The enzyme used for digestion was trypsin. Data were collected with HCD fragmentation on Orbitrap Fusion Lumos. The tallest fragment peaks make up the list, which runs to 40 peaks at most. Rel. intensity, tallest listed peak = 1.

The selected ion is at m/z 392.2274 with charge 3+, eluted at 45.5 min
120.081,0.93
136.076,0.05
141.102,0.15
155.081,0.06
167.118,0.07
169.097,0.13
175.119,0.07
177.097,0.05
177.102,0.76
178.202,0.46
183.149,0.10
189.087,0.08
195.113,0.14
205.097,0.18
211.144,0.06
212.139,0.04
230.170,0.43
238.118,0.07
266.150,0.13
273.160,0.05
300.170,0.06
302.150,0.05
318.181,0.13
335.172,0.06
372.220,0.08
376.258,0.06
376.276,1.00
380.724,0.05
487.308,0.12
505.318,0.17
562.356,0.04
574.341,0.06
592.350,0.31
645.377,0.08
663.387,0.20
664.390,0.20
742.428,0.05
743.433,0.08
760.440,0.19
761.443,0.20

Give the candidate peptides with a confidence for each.
GFLPPASEK[+229.1629] (99%)

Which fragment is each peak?
imm F = 120.08 | internal PA-CO = 141.10 | internal PP-CO = 167.12 | internal PA = 169.10 | a2 = 177.10 | internal LP-CO = 183.15 | internal PP = 195.11 | b2 = 205.10 | internal LP = 211.14 | tag ion = 230.17 | internal PPA = 266.15 | b3-H2O = 300.17 | b3 = 318.18 | y1 = 376.28 | y5 2+ = 380.72 | y2-H2O = 487.31 | y2 = 505.32 | y3-H2O = 574.34 | y3 = 592.35 | y4-H2O = 645.38 | y4 = 663.39 | y5-H2O = 742.43 | y5 = 760.44

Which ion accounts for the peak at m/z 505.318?
m/z 505.318 is due to y2, that is, the last 2 residues (EK), charge 1+.

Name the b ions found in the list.
b2 and b3.